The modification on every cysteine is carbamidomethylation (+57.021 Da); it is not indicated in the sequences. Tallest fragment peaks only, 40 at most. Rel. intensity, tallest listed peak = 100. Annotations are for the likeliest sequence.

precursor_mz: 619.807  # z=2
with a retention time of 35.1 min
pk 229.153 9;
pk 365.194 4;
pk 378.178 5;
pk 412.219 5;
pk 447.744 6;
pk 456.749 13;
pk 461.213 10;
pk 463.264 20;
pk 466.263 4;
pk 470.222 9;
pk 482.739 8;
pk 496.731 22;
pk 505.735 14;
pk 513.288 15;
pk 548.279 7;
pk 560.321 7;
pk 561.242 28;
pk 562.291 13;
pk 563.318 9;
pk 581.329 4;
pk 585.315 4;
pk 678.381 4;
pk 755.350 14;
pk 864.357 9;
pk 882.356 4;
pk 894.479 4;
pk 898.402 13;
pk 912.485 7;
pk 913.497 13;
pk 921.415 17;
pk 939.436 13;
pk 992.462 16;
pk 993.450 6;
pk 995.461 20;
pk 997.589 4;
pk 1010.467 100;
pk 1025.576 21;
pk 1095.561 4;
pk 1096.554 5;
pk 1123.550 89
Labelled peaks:
- 229.153: y2 +LP
- 581.329: y6
- 678.381: y7 +P
- 561.242: b5
- 755.350: b7 +PP
- 378.178: b7^2
- 939.436: b9 +PS
- 470.222: b9^2
- 1010.467: b10 +A
- 505.735: b10^2
- 1123.550: b11 +L
- 562.291: b11^2
- 466.263: y5-H2O
- 563.318: y6-H2O
- 898.402: y9-H2O
- 995.461: y10-H2O
- 463.264: b5-H3PO4
- 560.321: b6-H3PO4
- 921.415: b9-H2O
- 461.213: b9-H2O^2
- 912.485: b10-H3PO4
- 992.462: b10-H2O
- 993.450: b10-NH3
- 456.749: b10-H3PO4^2
- 496.731: b10-H2O^2
- 1025.576: b11-H3PO4
- 513.288: b11-H3PO4^2
- 1095.561: a11
Rank 1: KPPGT[+79.9663]PPPSALP 99%
Modifications: phosphorylation on T5; Molecular formula: C54H88N13O18P; Share of listed intensity explained: 87%; Cleavages seen: 6 of 11; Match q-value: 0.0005; Source protein: Golgi reassembly-stacking protein 1 (GORASP1, Q9BQQ3); Specificity: one end was not made by the enzyme

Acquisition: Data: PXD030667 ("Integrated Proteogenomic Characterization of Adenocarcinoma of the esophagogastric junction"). The specimen is from Homo sapiens. Enzyme: trypsin. For these measurements the instrument was autoflex.